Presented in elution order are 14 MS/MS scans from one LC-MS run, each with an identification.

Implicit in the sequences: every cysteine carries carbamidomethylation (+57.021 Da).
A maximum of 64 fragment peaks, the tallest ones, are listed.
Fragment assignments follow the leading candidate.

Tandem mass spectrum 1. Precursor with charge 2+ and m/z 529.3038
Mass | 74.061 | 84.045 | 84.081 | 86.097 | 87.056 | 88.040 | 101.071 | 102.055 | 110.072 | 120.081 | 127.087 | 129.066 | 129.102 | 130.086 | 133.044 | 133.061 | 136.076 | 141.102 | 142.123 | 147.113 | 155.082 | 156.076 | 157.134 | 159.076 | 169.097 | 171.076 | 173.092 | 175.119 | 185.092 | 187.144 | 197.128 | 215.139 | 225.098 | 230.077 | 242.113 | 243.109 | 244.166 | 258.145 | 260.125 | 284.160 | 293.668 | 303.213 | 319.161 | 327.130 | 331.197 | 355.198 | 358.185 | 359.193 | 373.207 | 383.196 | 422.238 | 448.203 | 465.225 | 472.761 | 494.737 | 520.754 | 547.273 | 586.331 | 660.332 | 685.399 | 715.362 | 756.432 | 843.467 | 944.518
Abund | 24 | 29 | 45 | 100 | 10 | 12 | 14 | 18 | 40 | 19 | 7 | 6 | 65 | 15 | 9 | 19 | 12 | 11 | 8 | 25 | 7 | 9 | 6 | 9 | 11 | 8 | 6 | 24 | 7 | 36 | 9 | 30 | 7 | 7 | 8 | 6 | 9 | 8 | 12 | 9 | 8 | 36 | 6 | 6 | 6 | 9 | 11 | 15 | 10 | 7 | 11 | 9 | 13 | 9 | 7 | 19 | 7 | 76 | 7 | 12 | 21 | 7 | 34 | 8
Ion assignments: y1 175.119, y2 303.213, y5 586.331, y5^2+ 293.668, y6 685.399, y7 756.432, y8 843.467, y8^2+ 422.238, y9 944.518, y9^2+ 472.761, b2 215.139, b4 373.207, b2-H2O 197.128, b3-H2O 284.160, b4-H2O 355.198, a2 187.144, internal-PA-CO 141.102, internal-SA 159.076, internal-PA 169.097, internal-TSA-H2O 242.113, internal-SAV 258.145, internal-TSA 260.125, internal-TSAV 359.193, immonium T 74.061, immonium K-NH3 84.081, immonium L/I 86.097, immonium D 88.040
Likeliest peptide: ITSAVPADKR, almost certain, 99%
Calculated mass: 1056.5928 Da
Explained intensity: 54%
Measured neutral mass: 1056.593 Da

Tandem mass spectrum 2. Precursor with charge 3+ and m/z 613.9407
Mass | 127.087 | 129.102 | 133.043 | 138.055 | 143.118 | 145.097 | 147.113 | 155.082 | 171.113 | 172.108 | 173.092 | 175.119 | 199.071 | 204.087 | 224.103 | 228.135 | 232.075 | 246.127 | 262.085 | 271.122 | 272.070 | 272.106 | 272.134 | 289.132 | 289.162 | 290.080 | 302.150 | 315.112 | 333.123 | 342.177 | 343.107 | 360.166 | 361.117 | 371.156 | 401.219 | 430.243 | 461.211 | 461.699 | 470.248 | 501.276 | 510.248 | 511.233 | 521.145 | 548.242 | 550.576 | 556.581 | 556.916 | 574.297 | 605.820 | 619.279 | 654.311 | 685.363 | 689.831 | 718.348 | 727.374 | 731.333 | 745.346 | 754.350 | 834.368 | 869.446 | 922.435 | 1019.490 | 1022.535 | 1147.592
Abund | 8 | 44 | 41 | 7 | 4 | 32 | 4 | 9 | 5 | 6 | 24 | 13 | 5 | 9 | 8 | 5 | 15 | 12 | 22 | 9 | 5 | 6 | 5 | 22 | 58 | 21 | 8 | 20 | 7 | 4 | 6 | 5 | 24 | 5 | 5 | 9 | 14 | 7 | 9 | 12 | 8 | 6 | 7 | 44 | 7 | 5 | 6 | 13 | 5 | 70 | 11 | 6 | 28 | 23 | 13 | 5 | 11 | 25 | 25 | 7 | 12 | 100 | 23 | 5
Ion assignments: y1 175.119, y2 289.162, y4 461.211, y5 548.242, y6 619.279, y7 718.348, y9 922.435, y10 1019.490, y10^2+ 510.248, y11 1147.592, y11^2+ 574.297, y12^2+ 654.311, y13^2+ 689.831, y14^2+ 754.350, y15^2+ 834.368, y15^3+ 556.581, b2 173.092, b3 333.123, y2-NH3 272.134, y14-H2O^2+ 745.346, b2-H2O 155.082, b3-H2O 315.112, a2 145.097, internal-VA-CO 143.118, internal-VA 171.113, internal-AC 232.075, internal-TC 262.085, internal-CE-H2O 272.070, internal-CK 289.132, internal-CE 290.080, internal-PGF 302.150, internal-CEA-H2O 343.107, internal-CEA 361.117, internal-PGFV 401.219, internal-KPGF 430.243, internal-CEAC 521.145, immonium C(cam) 133.043, y15^3+ M+1 556.916
Likeliest peptide: ATCEACKPGFVASGDNR, almost certain, 99%
Calculated mass: 1838.8040 Da
Explained intensity: 76%
Measured neutral mass: 1838.800 Da

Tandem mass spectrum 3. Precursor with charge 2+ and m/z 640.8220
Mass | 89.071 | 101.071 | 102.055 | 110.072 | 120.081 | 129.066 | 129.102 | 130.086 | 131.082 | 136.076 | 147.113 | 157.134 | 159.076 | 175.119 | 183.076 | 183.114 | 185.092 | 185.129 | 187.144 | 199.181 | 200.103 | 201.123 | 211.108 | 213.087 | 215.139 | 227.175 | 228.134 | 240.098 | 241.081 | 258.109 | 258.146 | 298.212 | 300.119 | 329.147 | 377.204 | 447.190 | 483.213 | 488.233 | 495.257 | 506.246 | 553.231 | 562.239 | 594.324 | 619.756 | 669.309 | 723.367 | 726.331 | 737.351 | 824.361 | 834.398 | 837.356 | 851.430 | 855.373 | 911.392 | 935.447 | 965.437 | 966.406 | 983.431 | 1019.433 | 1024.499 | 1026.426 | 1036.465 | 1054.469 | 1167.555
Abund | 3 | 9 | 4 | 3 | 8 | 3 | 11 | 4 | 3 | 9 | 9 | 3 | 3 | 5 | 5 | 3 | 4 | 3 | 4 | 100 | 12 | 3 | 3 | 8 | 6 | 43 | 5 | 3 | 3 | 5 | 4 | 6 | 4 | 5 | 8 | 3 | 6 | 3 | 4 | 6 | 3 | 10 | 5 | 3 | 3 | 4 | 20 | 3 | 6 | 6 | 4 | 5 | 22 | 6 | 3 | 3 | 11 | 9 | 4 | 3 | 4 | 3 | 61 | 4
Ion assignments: y1 147.113, y3 377.204, y4 506.246, y5 669.309, y6 726.331, y7 855.373, y8 983.431, y9 1054.469, y10 1167.555, b2 227.175, b3 298.212, y1-H2O 129.102, y1-NH3 130.086, y2-H2O 258.146, y4-H2O 488.233, y7-H2O 837.356, y8-NH3 966.406, y8-H2O^2+ 483.213, y9-H2O 1036.465, b6-H2O 594.324, a2 199.181, internal-IA-CO 157.134, internal-IA 185.129, internal-AQ 200.103, internal-QE-H2O 240.098, internal-QE 258.109, internal-AQE 329.147, immonium Q 101.071, immonium E 102.055, immonium Y 136.076
Likeliest peptide: IIAQEGYETEK, almost certain, 99%
Calculated mass: 1279.6296 Da
Explained intensity: 73%
Measured neutral mass: 1279.629 Da

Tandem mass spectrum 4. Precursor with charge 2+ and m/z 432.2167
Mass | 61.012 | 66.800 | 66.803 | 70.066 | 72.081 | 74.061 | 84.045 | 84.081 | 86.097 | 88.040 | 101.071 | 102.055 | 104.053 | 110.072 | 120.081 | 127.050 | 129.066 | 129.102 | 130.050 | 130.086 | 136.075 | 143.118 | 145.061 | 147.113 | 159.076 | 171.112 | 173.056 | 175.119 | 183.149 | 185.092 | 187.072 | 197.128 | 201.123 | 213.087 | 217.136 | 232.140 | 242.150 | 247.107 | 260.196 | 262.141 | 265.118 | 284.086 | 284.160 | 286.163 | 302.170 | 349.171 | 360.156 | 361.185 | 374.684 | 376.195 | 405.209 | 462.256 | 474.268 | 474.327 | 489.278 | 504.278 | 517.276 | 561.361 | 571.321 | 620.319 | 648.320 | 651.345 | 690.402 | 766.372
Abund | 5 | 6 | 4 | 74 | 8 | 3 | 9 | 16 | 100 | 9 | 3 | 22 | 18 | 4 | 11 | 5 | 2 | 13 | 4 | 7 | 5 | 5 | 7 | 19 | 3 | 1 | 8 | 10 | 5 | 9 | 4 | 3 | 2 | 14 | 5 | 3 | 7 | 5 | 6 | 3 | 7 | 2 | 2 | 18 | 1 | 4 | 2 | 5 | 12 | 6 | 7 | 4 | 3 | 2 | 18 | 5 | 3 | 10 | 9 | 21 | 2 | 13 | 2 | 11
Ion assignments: y1 175.119, y3 405.209, y4 504.278, y5 651.345, y6 766.372, b2 213.087, b3 360.156, y6-H2O^2+ 374.684, a2 185.092, immonium P 70.066, immonium V 72.081, immonium T 74.061, immonium E-H2O 84.045, immonium D 88.040, immonium E 102.055, immonium F 120.081
Likeliest peptide: PDFVTER, highly likely, 95%
Calculated mass: 862.4185 Da
Explained intensity: 35%
Measured neutral mass: 862.419 Da
Another precursor seems to contribute: AGIMLNSR, 2+, precursor 431.23. Ions: b2 129.066, b3 242.150, y3 376.195, y4 489.278, y5 620.319

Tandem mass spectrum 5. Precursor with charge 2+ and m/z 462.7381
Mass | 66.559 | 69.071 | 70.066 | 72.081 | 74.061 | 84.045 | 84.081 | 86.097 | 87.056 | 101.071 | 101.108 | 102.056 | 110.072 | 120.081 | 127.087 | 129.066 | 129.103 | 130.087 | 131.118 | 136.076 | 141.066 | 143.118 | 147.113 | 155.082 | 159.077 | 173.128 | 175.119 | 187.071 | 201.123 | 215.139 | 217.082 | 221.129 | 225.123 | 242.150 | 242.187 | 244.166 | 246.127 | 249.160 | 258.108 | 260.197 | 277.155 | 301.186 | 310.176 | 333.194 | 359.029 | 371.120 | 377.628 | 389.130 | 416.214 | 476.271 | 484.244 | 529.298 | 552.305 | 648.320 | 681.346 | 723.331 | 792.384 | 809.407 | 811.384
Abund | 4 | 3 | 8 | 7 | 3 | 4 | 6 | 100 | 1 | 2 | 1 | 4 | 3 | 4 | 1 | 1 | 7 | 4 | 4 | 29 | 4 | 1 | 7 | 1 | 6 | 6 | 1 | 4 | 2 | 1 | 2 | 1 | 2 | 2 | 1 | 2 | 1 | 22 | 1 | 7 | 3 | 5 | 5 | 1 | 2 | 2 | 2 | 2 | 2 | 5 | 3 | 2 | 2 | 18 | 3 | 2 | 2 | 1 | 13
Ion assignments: y1 147.113, y2 260.197, y4 476.271, y6 648.320, y7 811.384, b2 277.155, y1-H2O 129.103, y1-NH3 130.087, y2-H2O 242.187, a2 249.160, internal-SE 217.082, internal-GDSE 389.130, immonium E-H2O 84.045, immonium K-NH3 84.081, immonium L/I 86.097, immonium K 101.108, immonium E 102.056, immonium Y 136.076
Likeliest peptide: IYGDSELK, almost certain, 98%
Calculated mass: 923.4600 Da
Explained intensity: 68%
Measured neutral mass: 923.462 Da

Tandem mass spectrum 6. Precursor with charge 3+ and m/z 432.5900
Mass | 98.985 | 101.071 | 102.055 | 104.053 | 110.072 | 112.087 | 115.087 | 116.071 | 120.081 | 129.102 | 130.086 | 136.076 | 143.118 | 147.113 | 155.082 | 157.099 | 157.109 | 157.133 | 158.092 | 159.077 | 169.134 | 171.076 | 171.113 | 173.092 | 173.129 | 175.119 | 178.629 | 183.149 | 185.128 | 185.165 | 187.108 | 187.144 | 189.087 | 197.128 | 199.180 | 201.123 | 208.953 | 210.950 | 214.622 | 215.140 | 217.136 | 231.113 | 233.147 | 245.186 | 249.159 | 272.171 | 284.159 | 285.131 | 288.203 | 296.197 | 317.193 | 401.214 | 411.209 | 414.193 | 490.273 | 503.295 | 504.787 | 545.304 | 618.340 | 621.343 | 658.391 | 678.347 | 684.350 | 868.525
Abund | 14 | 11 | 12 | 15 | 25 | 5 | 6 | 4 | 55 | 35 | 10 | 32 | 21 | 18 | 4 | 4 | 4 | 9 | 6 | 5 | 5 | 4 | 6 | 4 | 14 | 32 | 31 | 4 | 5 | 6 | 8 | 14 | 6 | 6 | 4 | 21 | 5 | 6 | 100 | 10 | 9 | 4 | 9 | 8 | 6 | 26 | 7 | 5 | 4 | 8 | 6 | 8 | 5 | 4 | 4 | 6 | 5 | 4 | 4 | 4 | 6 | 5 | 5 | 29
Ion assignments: y1 175.119, y2 288.203, y4 545.304, y5 658.391, y7 868.525, b2^2+ 157.109, b3^2+ 214.622, b8^2+ 504.787, y1-NH3 158.092, b3-NH3 411.209, b5-NH3 621.343, immonium Q 101.071, immonium E 102.055, immonium R-NH3 112.087
Likeliest peptide: RRDPILEQLR, almost certain, 99%
Calculated mass: 1294.7470 Da
Explained intensity: 30%
Measured neutral mass: 1294.748 Da

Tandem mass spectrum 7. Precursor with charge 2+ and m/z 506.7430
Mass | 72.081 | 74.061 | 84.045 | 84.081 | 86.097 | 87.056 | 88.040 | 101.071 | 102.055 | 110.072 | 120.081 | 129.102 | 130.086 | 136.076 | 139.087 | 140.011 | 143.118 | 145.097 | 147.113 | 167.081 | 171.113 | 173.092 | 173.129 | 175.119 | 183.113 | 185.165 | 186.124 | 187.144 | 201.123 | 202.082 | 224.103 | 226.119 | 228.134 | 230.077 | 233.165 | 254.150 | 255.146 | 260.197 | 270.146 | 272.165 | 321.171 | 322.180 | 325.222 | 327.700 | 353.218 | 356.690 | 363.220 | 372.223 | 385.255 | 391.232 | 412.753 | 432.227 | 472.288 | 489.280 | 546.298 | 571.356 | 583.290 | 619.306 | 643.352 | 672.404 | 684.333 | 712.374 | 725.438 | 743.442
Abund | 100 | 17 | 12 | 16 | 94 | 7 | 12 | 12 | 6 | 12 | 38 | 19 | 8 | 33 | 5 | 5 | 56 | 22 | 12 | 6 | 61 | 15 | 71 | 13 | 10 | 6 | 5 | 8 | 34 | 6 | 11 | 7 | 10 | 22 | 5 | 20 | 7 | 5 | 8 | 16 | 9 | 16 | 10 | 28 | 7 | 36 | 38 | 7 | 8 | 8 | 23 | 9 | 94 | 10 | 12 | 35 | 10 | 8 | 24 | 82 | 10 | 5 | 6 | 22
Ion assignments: y1 147.113, y2 260.197, y4 583.290, y5 684.333, b2 230.077, y1-H2O 129.102, y1-NH3 130.086, a1 88.040, a2 202.082, immonium V 72.081, immonium T 74.061, immonium K-NH3 84.081, immonium L/I 86.097, immonium N 87.056, immonium Y 136.076
Likeliest peptide: DNVTYCLK, almost certain, 99%
Calculated mass: 1011.4695 Da
Explained intensity: 27%
Measured neutral mass: 1011.471 Da

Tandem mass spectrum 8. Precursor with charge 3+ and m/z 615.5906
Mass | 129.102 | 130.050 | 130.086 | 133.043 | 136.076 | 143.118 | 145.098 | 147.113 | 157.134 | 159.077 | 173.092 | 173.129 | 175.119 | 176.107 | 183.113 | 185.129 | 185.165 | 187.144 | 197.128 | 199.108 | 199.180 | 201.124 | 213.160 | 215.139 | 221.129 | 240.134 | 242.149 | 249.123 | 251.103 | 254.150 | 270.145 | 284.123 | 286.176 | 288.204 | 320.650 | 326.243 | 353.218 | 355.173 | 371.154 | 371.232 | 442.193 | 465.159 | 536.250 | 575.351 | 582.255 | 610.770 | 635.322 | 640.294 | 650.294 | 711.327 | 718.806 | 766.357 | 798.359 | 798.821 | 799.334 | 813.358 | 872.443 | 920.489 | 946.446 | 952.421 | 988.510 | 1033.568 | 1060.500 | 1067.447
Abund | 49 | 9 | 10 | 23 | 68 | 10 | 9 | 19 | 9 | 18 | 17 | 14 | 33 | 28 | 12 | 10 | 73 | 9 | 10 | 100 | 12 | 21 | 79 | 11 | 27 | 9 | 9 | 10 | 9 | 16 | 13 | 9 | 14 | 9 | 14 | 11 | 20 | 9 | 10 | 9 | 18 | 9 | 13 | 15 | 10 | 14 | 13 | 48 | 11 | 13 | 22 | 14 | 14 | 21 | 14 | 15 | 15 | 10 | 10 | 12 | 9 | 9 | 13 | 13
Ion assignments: y1 175.119, y2 288.204, y5 575.351, y7 872.443, y9 1060.500, y10^2+ 610.770, y12^2+ 718.806, y13^2+ 798.821, b2 249.123, a2 221.129, immonium C(cam) 133.043
Likeliest peptide: FTCSECGMCHSSILR, highly likely, 90%
Calculated mass: 1843.7474 Da
Explained intensity: 17%
Measured neutral mass: 1843.750 Da

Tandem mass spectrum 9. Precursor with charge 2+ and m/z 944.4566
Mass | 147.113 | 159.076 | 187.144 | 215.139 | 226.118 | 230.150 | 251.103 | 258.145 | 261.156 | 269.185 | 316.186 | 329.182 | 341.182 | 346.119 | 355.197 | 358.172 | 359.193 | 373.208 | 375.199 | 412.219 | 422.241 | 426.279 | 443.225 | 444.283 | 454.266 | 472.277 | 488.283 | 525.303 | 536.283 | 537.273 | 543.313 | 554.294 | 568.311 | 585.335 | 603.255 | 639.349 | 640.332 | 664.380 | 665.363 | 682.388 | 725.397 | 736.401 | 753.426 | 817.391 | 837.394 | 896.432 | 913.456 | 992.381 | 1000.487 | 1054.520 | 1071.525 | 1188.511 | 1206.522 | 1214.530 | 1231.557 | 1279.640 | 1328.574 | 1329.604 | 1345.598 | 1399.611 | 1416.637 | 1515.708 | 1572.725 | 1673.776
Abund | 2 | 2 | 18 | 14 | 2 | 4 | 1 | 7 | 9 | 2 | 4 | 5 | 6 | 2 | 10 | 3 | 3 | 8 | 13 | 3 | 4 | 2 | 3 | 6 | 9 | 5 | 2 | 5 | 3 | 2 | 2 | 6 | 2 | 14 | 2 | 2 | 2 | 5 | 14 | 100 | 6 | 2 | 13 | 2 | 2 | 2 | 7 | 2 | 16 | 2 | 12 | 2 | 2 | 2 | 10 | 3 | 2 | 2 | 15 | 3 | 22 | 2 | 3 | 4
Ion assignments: y1 147.113, y2 261.156, y3 375.199, y4 488.283, y5 585.335, y6 682.388, y7 753.426, y8 913.456, y9 1000.487, y10 1071.525, y11 1231.557, y12 1345.598, y13 1416.637, y14 1515.708, y15 1572.725, y16 1673.776, y16^2+ 837.394, b2 215.139, b3 316.186, b4 373.208, b5 472.277, b6 543.313, b8 817.391, b12 1206.522, y3-NH3 358.172, y5-NH3 568.311, y6-NH3 665.363, y7-NH3 736.401, y8-NH3 896.432, y11-NH3 1214.530, y12-NH3 1328.574, y13-NH3 1399.611, b4-H2O 355.197, b5-H2O 454.266, b6-H2O 525.303, b7-H2O 639.349, b7-NH3 640.332, b12-H2O 1188.511, a2 187.144, a5 444.283, internal-TG 159.076, internal-TGV 258.145, internal-TGVA 329.182, internal-ANC 346.119, internal-PPLN 422.241, internal-PPLNN 536.283
Likeliest peptide: TITGVANCASCAPPLNNK, almost certain, 99%
Calculated mass: 1886.8979 Da
Explained intensity: 88%
Measured neutral mass: 1886.899 Da

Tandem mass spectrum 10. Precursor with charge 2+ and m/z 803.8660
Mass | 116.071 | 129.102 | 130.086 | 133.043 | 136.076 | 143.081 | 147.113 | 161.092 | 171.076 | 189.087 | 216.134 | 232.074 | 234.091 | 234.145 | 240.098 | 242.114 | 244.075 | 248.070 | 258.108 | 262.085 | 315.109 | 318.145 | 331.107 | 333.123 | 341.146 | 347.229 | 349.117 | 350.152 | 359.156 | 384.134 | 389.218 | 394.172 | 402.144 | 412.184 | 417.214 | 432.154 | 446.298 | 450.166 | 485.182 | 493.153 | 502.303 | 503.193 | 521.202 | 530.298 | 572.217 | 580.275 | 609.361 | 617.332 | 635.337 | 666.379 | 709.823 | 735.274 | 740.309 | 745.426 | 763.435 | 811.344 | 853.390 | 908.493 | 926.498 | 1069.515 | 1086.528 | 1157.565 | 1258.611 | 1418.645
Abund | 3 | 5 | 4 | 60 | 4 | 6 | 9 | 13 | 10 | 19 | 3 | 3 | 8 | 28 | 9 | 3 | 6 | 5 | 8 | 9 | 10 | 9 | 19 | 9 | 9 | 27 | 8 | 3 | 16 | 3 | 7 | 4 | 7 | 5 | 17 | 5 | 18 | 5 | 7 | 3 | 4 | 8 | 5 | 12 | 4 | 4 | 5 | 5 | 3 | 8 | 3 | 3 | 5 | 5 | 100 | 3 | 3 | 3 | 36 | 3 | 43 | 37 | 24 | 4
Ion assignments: y1 147.113, y2 234.145, y3 347.229, y4 446.298, y5 609.361, y6 666.379, y7 763.435, y8 926.498, y9 1086.528, y10 1157.565, y11 1258.611, y12 1418.645, y12^2+ 709.823, b2 189.087, b3 349.117, b4 450.166, b5 521.202, y1-H2O 129.102, y1-NH3 130.086, y2-H2O 216.134, y7-H2O 745.426, y8-H2O 908.493, b2-H2O 171.076, b3-H2O 331.107, b4-H2O 432.154, b5-H2O 503.193, a2 161.092, internal-AC 232.074, internal-CT-CO 234.091, internal-CT-H2O 244.075, internal-SC 248.070, internal-CT 262.085, internal-CTA-H2O 315.109, internal-YPG 318.145, internal-CTA 333.123, internal-PGYV 417.214, internal-CTAC 493.153, internal-PGYVL 530.298, internal-PGYVLS 617.332, immonium C(cam) 133.043, immonium Y 136.076
Likeliest peptide: TSCTACYPGYVLSK, almost certain, 99%
Calculated mass: 1605.7167 Da
Explained intensity: 83%
Measured neutral mass: 1605.717 Da

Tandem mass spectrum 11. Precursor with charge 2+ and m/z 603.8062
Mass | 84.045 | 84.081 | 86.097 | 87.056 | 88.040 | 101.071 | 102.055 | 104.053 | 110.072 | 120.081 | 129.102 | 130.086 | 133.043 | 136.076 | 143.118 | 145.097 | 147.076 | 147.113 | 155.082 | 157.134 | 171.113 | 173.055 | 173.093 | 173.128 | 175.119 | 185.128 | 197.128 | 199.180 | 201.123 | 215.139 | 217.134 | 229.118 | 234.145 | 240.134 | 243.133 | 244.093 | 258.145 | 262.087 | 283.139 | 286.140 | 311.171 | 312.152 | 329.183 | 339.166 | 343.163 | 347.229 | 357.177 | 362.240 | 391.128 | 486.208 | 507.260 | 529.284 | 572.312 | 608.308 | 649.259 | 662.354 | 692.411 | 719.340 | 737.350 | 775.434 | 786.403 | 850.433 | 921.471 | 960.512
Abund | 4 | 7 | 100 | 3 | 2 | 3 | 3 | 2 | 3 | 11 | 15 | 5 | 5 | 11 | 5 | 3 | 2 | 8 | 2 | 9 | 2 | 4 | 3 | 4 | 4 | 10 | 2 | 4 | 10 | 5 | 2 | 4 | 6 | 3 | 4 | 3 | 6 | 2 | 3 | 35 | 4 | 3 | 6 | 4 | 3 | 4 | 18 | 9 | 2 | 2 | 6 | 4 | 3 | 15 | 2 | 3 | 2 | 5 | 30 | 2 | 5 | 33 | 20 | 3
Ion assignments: y1 147.113, y2 234.145, y3 347.229, y4 507.260, y5 608.308, y6 737.350, y7 850.433, y8 921.471, b2 173.055, b3 286.140, b4 357.177, y1-H2O 129.102, y1-NH3 130.086, y6-H2O 719.340, b4-H2O 339.166, a3 258.145, a4 329.183, internal-LA-CO 157.134, internal-LS-CO 173.128, internal-LA 185.128, internal-LS 201.123, internal-IE-CO 215.139, internal-DL 229.118, internal-IE 243.133, internal-TC 262.087, internal-ETC 391.128, immonium E-H2O 84.045, immonium K-NH3 84.081, immonium L/I 86.097, immonium D 88.040, immonium E 102.055, immonium C(cam) 133.043
Likeliest peptide: GDLAIETCLSK, almost certain, 99%
Calculated mass: 1205.5962 Da
Explained intensity: 76%
Measured neutral mass: 1205.598 Da

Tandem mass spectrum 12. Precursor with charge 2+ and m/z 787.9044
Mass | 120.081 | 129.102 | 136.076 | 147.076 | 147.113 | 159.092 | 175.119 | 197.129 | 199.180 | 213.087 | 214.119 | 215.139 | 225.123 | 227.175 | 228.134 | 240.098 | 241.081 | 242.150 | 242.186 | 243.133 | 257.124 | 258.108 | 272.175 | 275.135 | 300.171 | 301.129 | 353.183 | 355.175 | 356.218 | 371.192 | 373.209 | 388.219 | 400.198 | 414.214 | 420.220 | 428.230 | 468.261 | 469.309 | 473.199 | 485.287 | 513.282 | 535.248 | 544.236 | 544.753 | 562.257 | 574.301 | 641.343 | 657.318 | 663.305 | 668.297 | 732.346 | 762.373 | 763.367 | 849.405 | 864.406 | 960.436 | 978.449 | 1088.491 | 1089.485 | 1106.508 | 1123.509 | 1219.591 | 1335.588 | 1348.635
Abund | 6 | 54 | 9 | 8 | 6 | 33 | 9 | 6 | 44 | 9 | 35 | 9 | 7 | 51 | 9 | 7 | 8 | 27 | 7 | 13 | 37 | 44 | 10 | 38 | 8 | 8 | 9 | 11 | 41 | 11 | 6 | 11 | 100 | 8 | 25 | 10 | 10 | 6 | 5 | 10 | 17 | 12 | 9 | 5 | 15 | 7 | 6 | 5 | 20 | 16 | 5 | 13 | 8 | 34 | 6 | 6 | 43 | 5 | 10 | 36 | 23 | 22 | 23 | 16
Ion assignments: y1 175.119, y4 420.220, y5 535.248, y6 663.305, y7 762.373, y8 849.405, y9 978.449, y10 1106.508, y11 1219.591, y12 1348.635, b2 227.175, b3 356.218, y9-H2O 960.436, y10-H2O 1088.491, y10-NH3 1089.485, y10-H2O^2+ 544.753, a2 199.180, internal-ELQ-H2O 353.183, internal-ELQ 371.192
Likeliest peptide: LLELQESVQDGSTR, almost certain, 99%
Calculated mass: 1573.7948 Da
Explained intensity: 37%
Measured neutral mass: 1573.794 Da

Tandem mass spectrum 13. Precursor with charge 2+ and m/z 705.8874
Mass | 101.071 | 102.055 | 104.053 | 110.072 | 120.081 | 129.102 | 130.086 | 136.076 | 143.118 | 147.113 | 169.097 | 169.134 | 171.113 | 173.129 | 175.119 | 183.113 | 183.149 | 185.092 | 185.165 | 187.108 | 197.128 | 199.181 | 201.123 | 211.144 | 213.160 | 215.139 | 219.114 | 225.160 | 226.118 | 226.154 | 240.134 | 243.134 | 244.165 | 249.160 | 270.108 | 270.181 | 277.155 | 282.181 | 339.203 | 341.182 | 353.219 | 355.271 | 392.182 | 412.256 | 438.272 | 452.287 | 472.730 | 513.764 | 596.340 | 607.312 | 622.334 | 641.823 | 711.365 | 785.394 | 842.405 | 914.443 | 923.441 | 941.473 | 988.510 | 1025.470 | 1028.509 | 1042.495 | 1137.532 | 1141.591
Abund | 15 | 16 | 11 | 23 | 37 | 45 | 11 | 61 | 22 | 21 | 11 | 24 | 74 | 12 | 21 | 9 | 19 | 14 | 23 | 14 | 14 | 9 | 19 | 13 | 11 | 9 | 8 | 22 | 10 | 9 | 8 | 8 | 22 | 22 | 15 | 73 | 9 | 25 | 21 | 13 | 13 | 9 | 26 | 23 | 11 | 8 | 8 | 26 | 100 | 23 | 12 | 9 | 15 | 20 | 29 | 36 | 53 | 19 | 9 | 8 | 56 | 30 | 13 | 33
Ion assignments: y1 147.113, y2 244.165, y4 412.256, y6 596.340, y7 711.365, y8 842.405, y9 941.473, y10 1028.509, y11 1141.591, b2 171.113, b3 270.181, y1-H2O 129.102, y1-NH3 130.086, y2-H2O 226.154, b5-H2O 452.287, a2 143.118, immonium M 104.053
Likeliest peptide: VAVISVMDPSPAPK, almost certain, 99%
Calculated mass: 1409.7588 Da
Explained intensity: 40%
Measured neutral mass: 1409.760 Da

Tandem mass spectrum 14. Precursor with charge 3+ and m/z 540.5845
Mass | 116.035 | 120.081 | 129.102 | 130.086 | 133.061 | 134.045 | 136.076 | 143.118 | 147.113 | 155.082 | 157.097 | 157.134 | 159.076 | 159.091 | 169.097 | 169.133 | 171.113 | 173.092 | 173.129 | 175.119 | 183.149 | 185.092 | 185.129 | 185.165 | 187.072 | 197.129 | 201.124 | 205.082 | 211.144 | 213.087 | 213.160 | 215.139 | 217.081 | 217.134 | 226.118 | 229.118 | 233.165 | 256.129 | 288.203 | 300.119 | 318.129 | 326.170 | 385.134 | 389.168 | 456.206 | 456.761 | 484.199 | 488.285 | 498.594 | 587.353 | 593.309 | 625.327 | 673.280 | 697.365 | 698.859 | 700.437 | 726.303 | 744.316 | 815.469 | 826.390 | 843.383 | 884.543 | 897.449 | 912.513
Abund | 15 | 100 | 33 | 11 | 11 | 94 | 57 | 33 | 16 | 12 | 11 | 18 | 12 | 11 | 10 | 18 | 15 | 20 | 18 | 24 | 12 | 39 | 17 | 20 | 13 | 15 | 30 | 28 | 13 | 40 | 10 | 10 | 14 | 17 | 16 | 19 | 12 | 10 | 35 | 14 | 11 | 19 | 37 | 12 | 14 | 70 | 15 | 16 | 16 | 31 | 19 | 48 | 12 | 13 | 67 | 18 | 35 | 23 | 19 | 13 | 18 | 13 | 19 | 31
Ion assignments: y1 134.045, y2 205.082, b7 673.280, b8 744.316, b9 843.383, y1-H2O 116.035, y2-H2O 187.072, b2-H2O 213.087, b4-H2O 385.134, b5-H2O 484.199, b8-H2O 726.303, internal-TTD-H2O 300.119, internal-TTD 318.129, internal-ATTD 389.168
Likeliest peptide: ETGDVGNAVLAATTDAD, highly likely, 90%
Calculated mass: 1618.7322 Da
Explained intensity: 24%
Measured neutral mass: 1618.732 Da

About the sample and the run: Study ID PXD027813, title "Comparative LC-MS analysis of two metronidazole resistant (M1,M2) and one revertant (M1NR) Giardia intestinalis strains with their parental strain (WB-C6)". The sample originates from Giardia lamblia ATCC 50803. Conditions of this sample: material: trophozoite cells; medium: TYI-S-33; strain: WB-C6; genotype: parental, metronidazole sensitive. Proteolysis was carried out with trypsin. The peptide ions were fragmented by HCD; the mass spectrometer was Q Exactive Plus.